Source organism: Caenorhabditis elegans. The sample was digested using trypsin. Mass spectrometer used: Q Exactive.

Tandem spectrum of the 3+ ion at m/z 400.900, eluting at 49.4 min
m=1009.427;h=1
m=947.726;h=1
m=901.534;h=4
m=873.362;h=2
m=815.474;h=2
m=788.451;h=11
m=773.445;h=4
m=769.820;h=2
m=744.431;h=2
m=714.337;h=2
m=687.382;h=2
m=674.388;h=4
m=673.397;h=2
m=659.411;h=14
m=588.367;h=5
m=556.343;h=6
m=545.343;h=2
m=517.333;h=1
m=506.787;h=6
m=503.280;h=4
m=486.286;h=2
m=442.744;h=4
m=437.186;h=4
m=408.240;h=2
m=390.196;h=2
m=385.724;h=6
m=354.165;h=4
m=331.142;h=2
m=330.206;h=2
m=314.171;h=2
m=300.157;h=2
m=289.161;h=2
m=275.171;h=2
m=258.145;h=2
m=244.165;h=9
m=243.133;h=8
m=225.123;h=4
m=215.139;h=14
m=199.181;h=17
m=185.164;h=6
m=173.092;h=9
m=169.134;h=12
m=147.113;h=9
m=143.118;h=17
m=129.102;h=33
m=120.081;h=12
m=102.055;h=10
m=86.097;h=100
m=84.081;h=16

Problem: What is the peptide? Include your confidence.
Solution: VAELEAAEKLK
Estimated probability: 99%
Other candidates: none close

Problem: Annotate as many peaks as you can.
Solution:
86.097: imm L/I
129.102: y1-H2O
143.118: a2
84.081: imm K-NH3
215.139: EL-CO internal
659.411: y6
788.451: y7
102.055: imm E
147.113: y1
243.133: EL internal
506.787: y9-H2O 2+
385.724: y7-H2O 2+
588.367: y5
225.123: EL-H2O internal
901.534: y8
314.171: AEL internal
300.157: b3
258.145: EK internal
330.206: y6 2+
517.333: y4